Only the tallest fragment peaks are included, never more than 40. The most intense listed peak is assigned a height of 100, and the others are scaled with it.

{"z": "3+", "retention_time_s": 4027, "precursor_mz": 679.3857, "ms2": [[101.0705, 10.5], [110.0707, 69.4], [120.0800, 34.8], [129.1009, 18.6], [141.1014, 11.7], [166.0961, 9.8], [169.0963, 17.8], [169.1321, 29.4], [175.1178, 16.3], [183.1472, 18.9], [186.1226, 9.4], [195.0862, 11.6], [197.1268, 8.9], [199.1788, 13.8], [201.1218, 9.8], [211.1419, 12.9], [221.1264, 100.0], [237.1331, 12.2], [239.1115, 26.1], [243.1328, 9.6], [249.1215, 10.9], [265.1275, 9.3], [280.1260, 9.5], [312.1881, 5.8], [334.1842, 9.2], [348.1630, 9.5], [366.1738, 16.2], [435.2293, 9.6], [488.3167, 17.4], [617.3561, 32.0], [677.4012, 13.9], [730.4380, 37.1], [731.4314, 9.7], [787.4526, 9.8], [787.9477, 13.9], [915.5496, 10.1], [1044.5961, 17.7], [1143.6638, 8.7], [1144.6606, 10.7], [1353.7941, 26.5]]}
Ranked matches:
  TFPVHTPIVEK[Carbamidomethyl]IELVTR: 90%
Intensity explained: 79% | Backbone bonds with an ion: 9 of 16 | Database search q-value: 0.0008
Ion assignments: 221.1264 -> a2; 110.0707 -> immonium H; 730.4380 -> y6; 120.0800 -> immonium F; 617.3561 -> y5; 169.1321 -> internal-PV-CO; 1353.7941 -> y11; 239.1115 -> internal-HT; 183.1472 -> internal-PI-CO; 1044.5961 -> y8; 488.3167 -> y4; 175.1178 -> y1; 787.9477 -> y13-NH3++; 677.4012 -> y11++; 211.1419 -> internal-PI; 237.1331 -> internal-VH; 249.1215 -> b2; 1144.6606 -> y9 isotope; 915.5496 -> y7; 787.4526 -> y13-H2O++; 201.1218 -> internal-VT; 435.2293 -> internal-PVHT; 243.1328 -> internal-IE; 334.1842 -> internal-PVH; 197.1268 -> internal-PV; 1143.6638 -> y9; 312.1881 -> internal-TPI

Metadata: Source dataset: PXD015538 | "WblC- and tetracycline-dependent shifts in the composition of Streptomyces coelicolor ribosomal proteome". Sample species: Streptomyces coelicolor A3(2). Sample details: strain: A3(2); material: 70S ribosome fraction; genotype: wild type; treatment: untreated. The sample was digested using trypsin. The instrument in this experiment was Q Exactive; ions were fragmented by HCD.